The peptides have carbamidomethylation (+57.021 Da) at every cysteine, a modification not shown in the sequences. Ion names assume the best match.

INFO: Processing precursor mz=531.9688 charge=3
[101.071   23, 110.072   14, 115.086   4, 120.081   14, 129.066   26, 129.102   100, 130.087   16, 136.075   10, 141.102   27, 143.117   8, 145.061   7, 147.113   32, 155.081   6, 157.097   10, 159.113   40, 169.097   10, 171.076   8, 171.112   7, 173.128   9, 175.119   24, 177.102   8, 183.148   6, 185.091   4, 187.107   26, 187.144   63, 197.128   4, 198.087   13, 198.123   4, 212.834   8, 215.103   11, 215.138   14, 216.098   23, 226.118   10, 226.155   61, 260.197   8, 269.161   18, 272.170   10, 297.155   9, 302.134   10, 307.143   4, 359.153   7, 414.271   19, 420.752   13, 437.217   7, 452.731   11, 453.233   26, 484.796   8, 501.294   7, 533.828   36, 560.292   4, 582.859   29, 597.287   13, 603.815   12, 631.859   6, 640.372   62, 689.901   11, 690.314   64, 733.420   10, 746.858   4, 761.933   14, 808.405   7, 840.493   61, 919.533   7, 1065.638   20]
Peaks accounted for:
mz,ion
147.113,y1
260.197,y2
159.113,y3^2+
414.271,y4
840.493,y8
420.752,y8^2+
484.796,y9^2+
1065.638,y10
582.859,y11^2+
640.372,y12^2+
689.901,y13^2+
733.420,y14^2+
761.933,y15^2+
129.066,b2
216.098,b3
129.102,y1-H2O
130.087,y1-NH3
631.859,y12-NH3^2+
198.087,b3-H2O
297.155,b4-H2O
101.071,a2
302.134,internal SVD
359.153,internal GSVD
Rank 1: AGSVDVPKPNKSPGIK
Certainty: 99%
Modified residues: none
Elemental formula: C70H120N20O22
Mass error: -2.5 ppm
Intensity explained: 48%
Cleavages seen: 12 of 15
Source protein: 28S rRNA (cytosine-C(5))-methyltransferase (Nop2, Q922K7)
Residues: 57-72
Species: Mus musculus
Observed mass: 1592.885 Da
Order not shown by the fragments: P9-S12

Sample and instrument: The sample originates from Mus musculus. Peptides were produced with trypsin as the protease. Instrument of acquisition: Q Exactive.